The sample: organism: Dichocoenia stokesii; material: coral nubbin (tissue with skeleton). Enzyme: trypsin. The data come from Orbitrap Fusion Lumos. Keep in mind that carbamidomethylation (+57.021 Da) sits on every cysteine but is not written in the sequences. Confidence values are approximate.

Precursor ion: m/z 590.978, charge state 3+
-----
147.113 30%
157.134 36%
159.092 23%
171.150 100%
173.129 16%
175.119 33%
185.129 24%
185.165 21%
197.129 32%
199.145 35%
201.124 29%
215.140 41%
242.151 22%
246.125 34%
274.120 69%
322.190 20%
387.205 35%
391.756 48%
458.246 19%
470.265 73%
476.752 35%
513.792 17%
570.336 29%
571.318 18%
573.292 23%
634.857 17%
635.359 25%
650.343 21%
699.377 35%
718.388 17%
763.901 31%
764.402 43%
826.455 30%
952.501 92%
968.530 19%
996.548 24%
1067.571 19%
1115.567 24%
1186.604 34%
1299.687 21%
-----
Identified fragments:
147.113 y1
470.265 y4
571.318 y5
718.388 y6
952.501 y8
476.752 y8++
1115.567 y9
1186.604 y10
1299.687 y11
650.343 y11++
199.145 b2
171.150 a2
387.205 internal SWL
458.246 internal SWLA
159.092 imm(W)
First choice: VVSWLAYPHFTPPEK
P(correct): 0.99
Modified residues: none
Formula: C87H123N19O21
Bonds covered: 9 of 14
Order not shown by the fragments: S3-W4, P8-H9, P12-E14